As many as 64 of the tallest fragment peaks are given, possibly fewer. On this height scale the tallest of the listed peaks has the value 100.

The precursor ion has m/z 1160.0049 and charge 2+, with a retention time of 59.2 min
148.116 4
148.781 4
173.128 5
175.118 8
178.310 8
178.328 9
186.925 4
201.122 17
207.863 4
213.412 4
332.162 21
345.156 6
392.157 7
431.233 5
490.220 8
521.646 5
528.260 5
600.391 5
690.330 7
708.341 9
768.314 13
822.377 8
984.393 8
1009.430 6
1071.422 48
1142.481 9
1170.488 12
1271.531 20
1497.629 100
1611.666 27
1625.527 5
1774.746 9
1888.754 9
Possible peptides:
* TVMVNYNPETVSTDYDEADR - 99%
PTMs: none | Elemental formula: C97H147N25O39S | Theoretical neutral mass: 2318.0009 Da | Precursor error: -2.4 ppm | Explained intensity: 83% | Bonds covered: 13 of 19 | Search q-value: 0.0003
Peak annotations:
175.12  y1
490.22  y4
768.31  y6
984.39  y8
1071.42  y9
1170.49  y10
1271.53  y11
1497.63  y13
1611.67  y14
1774.75  y15
1888.75  y16
201.12  b2
332.16  b3
431.23  b4
708.34  b6
822.38  b7
690.33  b6-H2O
173.13  a2
345.16  internal MVN
392.16  internal NYN

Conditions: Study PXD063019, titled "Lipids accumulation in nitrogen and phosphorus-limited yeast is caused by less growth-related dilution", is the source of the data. Species in the dataset: Yarrowia lipolytica and Rhodotorula toruloides. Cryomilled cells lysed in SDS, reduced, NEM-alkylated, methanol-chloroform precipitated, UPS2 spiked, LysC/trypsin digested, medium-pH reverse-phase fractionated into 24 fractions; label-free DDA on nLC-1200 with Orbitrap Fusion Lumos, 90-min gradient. Experimental condition: strain: IFO0880; material: cells; method: label-free data-dependent acquisition, Orbitrap Fusion Lumos. Peptides were produced with trypsin as the protease. Peptides were fragmented with HCD.